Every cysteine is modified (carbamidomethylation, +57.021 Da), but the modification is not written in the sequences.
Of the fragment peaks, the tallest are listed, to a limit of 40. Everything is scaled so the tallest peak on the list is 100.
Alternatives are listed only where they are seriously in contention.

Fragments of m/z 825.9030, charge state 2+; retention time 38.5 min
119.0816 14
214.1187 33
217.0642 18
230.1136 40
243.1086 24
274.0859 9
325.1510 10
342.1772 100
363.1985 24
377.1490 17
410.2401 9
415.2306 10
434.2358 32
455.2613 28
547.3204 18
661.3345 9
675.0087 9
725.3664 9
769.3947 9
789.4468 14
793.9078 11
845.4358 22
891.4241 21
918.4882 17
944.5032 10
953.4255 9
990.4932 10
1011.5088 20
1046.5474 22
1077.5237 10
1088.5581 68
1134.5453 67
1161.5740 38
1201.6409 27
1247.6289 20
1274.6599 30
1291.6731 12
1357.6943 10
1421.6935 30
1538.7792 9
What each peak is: 363.20 y3 +STR | 434.24 y4 +A | 547.32 y5 +L | 789.45 y7 +EL | 918.49 y8 +E | 1046.55 y9 +Q | 1161.57 y10 +D | 1274.66 y11 +L | 1421.69 y12 +M(ox) | 230.11 b2 +TQ | 377.15 b3 +M(ox) | 1357.69 y12-CH4SO | 793.91 prec-CH4SO²⁺
Sequences that fit:
#1 TQM(ox)LDQEELLASTR: 0.99
Error: -1.0 ppm; Intensity explained: 34%; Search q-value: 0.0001; Taxon: Homo sapiens

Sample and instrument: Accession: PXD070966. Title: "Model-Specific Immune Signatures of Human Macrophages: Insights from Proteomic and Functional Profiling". Sample from Homo sapiens. The study compares the proteomes of primary human blood monocyte-derived macrophages with the macrophage-like cell line models THP-1 and BLaER1. Cells were left untreated or stimulated with IFN-gamma or IL-4 for 6, 24 or 48 hours and analysed by label-free proteomics alongside metabolic assays. These runs are primary macrophages from one donor, IFN-gamma-stimulated or untreated at 48 hours. Digest: trypsin. Data were collected with HCD fragmentation on Orbitrap Exploris 480.